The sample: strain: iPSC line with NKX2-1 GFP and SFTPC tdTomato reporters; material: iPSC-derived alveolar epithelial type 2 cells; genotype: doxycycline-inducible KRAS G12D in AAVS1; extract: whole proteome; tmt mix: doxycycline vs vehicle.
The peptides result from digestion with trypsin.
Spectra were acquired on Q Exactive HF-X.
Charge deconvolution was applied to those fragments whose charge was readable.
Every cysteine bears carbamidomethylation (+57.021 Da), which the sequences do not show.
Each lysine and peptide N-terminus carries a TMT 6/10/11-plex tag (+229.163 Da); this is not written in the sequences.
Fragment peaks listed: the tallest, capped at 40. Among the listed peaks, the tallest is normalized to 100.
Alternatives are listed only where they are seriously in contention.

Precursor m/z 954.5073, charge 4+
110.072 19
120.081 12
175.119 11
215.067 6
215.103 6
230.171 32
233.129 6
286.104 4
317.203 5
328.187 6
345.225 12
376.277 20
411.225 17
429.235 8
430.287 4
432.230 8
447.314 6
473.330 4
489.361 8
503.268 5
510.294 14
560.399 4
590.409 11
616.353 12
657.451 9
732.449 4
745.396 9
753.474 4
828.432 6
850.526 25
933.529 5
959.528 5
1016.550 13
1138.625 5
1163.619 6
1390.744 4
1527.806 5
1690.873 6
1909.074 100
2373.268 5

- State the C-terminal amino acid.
  Lysine, i.e. K.

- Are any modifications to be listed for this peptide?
  Yes, the following: oxidation on M15.

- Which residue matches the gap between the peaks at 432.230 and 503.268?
  The gap comes to 71.038. The residue that fits is alanine (A), residue mass 71.037.

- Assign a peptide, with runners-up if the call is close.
  SDALETLGFLNHYQM(+15.99)KNPNGPYPYTLK [0.98]

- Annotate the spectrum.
  y1: 376.277
y2: 489.361
y3: 590.409
y4: 753.474
y5: 850.526
b1: 317.203
b2: 432.230
b3: 503.268
b4: 616.353
b5: 745.396
b7: 959.528
b8: 1016.550
b9: 1163.619
b11: 1390.744
b12: 1527.806
b13: 1690.873
b6-H2O: 828.432
b17-CH4SO: 2373.268
H immonium: 110.072
F immonium: 120.081
cleaved tag: 230.171

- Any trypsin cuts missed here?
  The count is 1, after K16.

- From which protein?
  Heterogeneous nuclear ribonucleoprotein L (HNRNPL, P14866), residues 553 to 579.

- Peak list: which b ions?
  b1, b2, b3, b4, b5, b7, b8, b9, b11, b12 and b13.

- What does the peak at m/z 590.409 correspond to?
  You are looking at y3 at m/z 590.409, which corresponds to the last 3 residues (TLK), charge 1+.